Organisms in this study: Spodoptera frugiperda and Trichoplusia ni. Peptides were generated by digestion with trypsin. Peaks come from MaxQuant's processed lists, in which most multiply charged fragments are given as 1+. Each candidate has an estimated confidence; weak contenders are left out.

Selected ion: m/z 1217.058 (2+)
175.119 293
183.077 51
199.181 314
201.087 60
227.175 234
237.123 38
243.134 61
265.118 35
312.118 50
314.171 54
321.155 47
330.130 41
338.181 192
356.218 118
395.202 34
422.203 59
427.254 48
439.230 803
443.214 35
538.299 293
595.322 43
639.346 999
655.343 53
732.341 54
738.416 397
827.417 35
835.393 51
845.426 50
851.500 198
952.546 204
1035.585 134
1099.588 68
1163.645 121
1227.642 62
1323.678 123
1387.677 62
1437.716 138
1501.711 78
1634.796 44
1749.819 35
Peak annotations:
y1 +R: 175.119
y2 +Y: 338.181
y3 +T: 439.230
y4 +V: 538.299
y5 +T: 639.346
y6 +V: 738.416
y7 +L: 851.500
y8 +T: 952.546
y9 +M[Oxidation]: 1099.588
y10 +Q: 1227.642
y11 +C[Carbamidomethyl]: 1387.677
y12 +N: 1501.711
b2 +LI: 227.175
b3 +E: 356.218
b4 +A: 427.254
y2-NH3: 321.155
y3-NH3: 422.203
y9-CH4SO: 1035.585
y10-CH4SO: 1163.645
y11-CH4SO: 1323.678
y12-CH4SO: 1437.716
a2: 199.181
internal EA-H2O: 183.077
internal EA: 201.087
internal TY-CO: 237.123
internal IE: 243.134
internal TY: 265.118
internal EAE-H2O: 312.118
internal IEA: 314.171
internal EAE: 330.130
internal IEAE: 443.214
Shortlist:
1. LIEAEDNM[Oxidation]NC[Carbamidomethyl]QM[Oxidation]TLVTVTYR (99%)
Modifications: oxidation on M8, carbamidomethylation on C10 and oxidation on M12 | Elemental formula: C100H165N27O37S3 | Share of listed intensity explained: 93% | Cleavages seen: 15 of 19 | Protein match: Small nuclear ribonucleoprotein Sm D3 (LOC118274735, A0A9R0DCQ1) | Residues: 32-51 | Measured neutral mass: 2432.101 Da | Order taken from the database: E5-M8